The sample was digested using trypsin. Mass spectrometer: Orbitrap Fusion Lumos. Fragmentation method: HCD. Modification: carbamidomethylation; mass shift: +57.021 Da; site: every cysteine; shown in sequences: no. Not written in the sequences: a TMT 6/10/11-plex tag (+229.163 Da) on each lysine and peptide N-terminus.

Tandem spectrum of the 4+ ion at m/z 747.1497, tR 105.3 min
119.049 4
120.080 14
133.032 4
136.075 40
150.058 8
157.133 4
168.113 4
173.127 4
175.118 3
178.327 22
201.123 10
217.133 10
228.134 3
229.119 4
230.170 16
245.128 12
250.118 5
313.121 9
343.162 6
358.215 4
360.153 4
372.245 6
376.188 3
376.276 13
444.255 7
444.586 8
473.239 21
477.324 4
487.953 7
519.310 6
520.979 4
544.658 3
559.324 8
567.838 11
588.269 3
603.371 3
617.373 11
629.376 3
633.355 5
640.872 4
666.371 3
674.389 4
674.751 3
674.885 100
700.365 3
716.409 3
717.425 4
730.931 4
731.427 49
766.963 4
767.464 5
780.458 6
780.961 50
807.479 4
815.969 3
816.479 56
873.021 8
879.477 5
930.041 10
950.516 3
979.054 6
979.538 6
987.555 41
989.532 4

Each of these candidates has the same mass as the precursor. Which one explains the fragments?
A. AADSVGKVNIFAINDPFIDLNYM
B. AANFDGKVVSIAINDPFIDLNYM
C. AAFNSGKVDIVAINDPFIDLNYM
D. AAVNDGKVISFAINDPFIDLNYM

C; AAFNSGKVDIVAINDPFIDLNYM.

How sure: high
Annotation: 120.080 -> imm F, 136.075 -> imm Y, 150.058 -> y1, 201.123 -> internal DI-CO, 217.133 -> internal PF-CO, 228.134 -> internal IN, 229.119 -> internal DI, 230.170 -> intact tag, 245.128 -> internal PF, 313.121 -> y2, 343.162 -> internal IND, 358.215 -> internal PFI, 360.153 -> internal DPF, 372.245 -> b2, 376.188 -> internal FID, 473.239 -> internal DPFI, 519.310 -> b3, 559.324 -> b7-NH3++, 567.838 -> b7++, 617.373 -> b8++, 633.355 -> b4, 666.371 -> b9-NH3++, 674.885 -> b9++, 700.365 -> internal PFIDLN, 731.427 -> b10++, 780.961 -> b11++, 807.479 -> b12-H2O++, 816.479 -> b12++, 873.021 -> b13++, 930.041 -> b14++, 987.555 -> b15++